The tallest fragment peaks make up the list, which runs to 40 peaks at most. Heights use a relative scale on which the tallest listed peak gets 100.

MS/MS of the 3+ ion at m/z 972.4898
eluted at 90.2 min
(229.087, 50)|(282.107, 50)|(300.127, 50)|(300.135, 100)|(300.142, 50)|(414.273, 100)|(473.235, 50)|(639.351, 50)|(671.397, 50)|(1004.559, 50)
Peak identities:
  414.27 y4
  671.40 y6 +AW
  1004.56 y9 +GLY
  300.13 b3 +NNA
Match: NNAIVGNIGHFDNEVDMAGLYAWPGIK
Probability correct: 60%
Precursor neutral mass: 2914.448 Da

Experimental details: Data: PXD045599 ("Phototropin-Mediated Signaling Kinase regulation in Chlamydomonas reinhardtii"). Species of origin: Chlamydomonas reinhardtii. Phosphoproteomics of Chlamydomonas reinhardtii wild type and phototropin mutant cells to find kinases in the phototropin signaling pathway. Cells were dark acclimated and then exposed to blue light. Digest: trypsin. Recorded on TripleTOF 5600.